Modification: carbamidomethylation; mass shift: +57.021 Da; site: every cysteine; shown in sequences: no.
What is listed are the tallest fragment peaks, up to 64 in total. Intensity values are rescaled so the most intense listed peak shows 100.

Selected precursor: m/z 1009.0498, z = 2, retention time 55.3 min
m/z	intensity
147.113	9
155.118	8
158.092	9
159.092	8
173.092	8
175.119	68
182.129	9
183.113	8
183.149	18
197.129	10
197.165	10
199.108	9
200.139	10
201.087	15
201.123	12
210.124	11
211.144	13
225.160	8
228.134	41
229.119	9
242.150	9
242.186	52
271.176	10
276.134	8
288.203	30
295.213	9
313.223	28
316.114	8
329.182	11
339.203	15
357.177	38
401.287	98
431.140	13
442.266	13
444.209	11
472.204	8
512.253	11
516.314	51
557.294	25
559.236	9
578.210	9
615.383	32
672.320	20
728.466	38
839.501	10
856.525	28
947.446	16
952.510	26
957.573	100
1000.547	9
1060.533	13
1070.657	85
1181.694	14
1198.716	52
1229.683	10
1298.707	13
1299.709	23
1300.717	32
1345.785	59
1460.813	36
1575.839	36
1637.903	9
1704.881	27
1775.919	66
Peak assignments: 175.119 -> y1, 288.203 -> y2, 401.287 -> y3, 516.314 -> y4, 615.383 -> y5, 728.466 -> y6, 856.525 -> y7, 957.573 -> y8, 1070.657 -> y9, 1198.716 -> y10, 1345.785 -> y11, 1460.813 -> y12, 1575.839 -> y13, 1704.881 -> y14, 1775.919 -> y15, 952.510 -> y16++, 242.186 -> b2, 313.223 -> b3, 442.266 -> b4, 557.294 -> b5, 672.320 -> b6, 947.446 -> b8, 1060.533 -> b9, 158.092 -> y1-NH3, 271.176 -> y2-NH3, 839.501 -> y7-NH3, 1181.694 -> y10-NH3, 225.160 -> b2-NH3, 295.213 -> b3-H2O, 1000.547 -> p-NH3++, 173.092 -> internal AE-CO, 200.139 -> internal KA, 201.087 -> internal AE, 201.123 -> internal DI-CO, 229.119 -> internal DI, 242.150 -> internal QL, 276.134 -> internal FQ, 316.114 -> internal AED, 329.182 -> internal KAE, 431.140 -> internal AEDD, 444.209 -> internal KAED
Best hit: IKAEDDFQLTQLVDILR
Posterior probability: 0.99
Also possible: nothing close
Modifications: none | Chemical formula: C90H149N23O29 | Calculated mass: 2016.0892 Da | Error: -2.0 ppm | Share of listed intensity explained: 78% | Protein: Nucleotide-binding protein VSAL_I1728 (VSAL_I1728, B6EN03) | Protein positions: 48-64 | Precursor neutral mass: 2016.085 Da | Order taken from the database: none

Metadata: The sample originates from Aliivibrio salmonicida LFI1238. Sample details: strain: LFI1238; medium: minimal medium with 1% beta-chitin as sole carbon source; time: mid-exponential phase. The peptides come from proteins digested with trypsin. Mass spectrometer Q Exactive, fragmentation HCD.